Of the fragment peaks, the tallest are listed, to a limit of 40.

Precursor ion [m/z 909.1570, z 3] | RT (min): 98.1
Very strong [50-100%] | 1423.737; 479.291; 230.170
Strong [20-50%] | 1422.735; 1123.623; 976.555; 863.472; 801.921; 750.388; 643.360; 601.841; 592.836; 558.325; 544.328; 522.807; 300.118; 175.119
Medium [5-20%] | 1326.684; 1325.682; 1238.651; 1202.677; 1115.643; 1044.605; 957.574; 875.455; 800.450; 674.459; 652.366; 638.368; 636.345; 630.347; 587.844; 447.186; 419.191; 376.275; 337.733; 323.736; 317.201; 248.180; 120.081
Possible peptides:
1. (tmt)-SK(tmt)PADSASTPSDFLLNNFTVR (very strong)
Calculated mass: 2724.4488 Da; Matched intensity: 87%; Backbone bonds with an ion: 15 of 20; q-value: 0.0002; Measured neutral mass: 2724.449 Da
Annotated peaks: 120.081 [imm F], 175.119 [y1], 230.170 [intact tag], 300.118 [internal PSD], 317.201 [b1], 337.733 [b2(2+)], 447.186 [internal PSDF], 479.291 [b5(2+)], 522.807 [b6(2+)], 558.325 [b7(2+)], 592.836 [b8-H2O(2+)], 601.841 [b8(2+)], 636.345 [y5], 643.360 [b9-H2O(2+)], 652.366 [b9(2+)], 674.459 [b2], 750.388 [y6], 801.921 [b12(2+)], 863.472 [y7], 875.455 [b13(2+)], 957.574 [b5], 976.555 [y8], 1044.605 [b6], 1115.643 [b7], 1123.623 [y9], 1202.677 [b8], 1238.651 [y10], 1325.682 [y11], 1326.684 [y11 isotope], 1422.735 [y12], 1423.737 [y12 isotope]

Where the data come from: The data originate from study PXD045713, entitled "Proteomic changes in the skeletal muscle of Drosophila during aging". The sample was obtained from Drosophila melanogaster. Sample conditions: run type: fraction series; strain: w1118; material: thorax (skeletal muscle), male; mixed conditions: age 1 week and 8 weeks; fraction: 1. Peptides were generated by digestion with trypsin. The spectra come from Orbitrap Fusion, and fragmentation was by HCD.